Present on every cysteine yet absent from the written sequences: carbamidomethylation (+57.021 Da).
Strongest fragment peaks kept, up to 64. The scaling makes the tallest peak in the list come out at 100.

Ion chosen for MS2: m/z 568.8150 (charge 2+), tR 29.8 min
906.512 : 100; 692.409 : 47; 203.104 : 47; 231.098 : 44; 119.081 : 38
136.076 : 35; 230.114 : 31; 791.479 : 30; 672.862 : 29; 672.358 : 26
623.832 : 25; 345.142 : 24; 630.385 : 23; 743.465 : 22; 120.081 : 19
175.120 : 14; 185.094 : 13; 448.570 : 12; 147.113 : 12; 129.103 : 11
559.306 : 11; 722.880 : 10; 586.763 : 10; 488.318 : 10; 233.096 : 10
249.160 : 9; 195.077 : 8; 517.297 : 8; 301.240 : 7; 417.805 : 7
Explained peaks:
147.113: y1 +K
517.297: y4 +EQI
630.385: y5 +L
743.465: y6 +L
231.098: b2 +TE
129.103: y1-H2O
203.104: a2
136.076: imm(Y)
Candidate: TEYLLEQIK
Match confidence: confident, 99%
Modifications: none
Theoretical neutral mass: 1135.6125 Da
Precursor error: +2.6 ppm
Matched intensity: 29%
Bonds covered: 5 of 8
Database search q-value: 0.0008
Order not fixed by the main ion series: T1-E2, E6-I8

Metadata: Conditions of this sample: organism: Plasmodium falciparum; strain: NF54; extract: streptavidin pull-down of biotinylated proteins; method: nanoLC-MS/MS Orbitrap Exploris 480 DDA positive mode. The peptides result from digestion with trypsin. Peptide fragmentation: HCD.